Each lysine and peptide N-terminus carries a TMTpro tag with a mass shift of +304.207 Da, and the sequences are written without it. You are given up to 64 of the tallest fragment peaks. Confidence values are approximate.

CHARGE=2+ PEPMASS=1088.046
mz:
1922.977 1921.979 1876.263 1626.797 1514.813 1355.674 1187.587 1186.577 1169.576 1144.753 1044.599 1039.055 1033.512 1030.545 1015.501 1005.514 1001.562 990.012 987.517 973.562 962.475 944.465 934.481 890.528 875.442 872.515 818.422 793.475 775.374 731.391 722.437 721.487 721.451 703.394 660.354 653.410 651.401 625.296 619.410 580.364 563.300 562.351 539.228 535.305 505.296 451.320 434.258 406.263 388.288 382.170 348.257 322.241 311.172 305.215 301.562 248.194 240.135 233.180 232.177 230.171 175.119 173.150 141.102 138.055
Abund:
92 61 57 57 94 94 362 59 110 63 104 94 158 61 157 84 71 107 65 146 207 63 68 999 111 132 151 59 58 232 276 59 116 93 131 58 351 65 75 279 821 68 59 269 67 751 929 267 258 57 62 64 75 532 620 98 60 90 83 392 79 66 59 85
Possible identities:
1) EEPASGSAAT[Phospho]PAAAEK | confident
Backbone bonds with an ion: 14 of 15
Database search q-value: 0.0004
Measured neutral mass: 2174.077 Da
Ion assignments: 890.528 = y6 | 434.258 = b1 | 563.300 = b2 | 451.320 = y1 | 305.215 = cleaved tag | 1187.587 = b10-H3PO4 | 651.401 = y3 | 580.364 = y2 | 722.437 = y4 | 535.305 = a2 | 406.263 = a1 | 731.391 = b4 | 962.475 = b7 | 1033.512 = b8 | 1015.501 = b8-H2O | 818.422 = b5 | 973.562 = y7-H3PO4 | 872.515 = y6-H2O | 660.354 = b3 | 875.442 = b6 | 1044.599 = y8-H3PO4 | 1039.055 = parent-H3PO4^2+ | 1514.813 = y14-H3PO4 | 1355.674 = b12-H3PO4 | 703.394 = a4 | 1005.514 = a8 | 311.172 = int PAAA | 934.481 = a7 | 562.351 = y2-H2O | 944.465 = b7-H2O | 240.135 = int PAA | 793.475 = y5 | 1626.797 = b15-H3PO4

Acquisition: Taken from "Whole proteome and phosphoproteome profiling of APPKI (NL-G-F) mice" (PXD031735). Sample source (organism): Mus musculus. The proteins had been digested by trypsin. Precursors were fragmented using HCD; instrument: Q Exactive HF.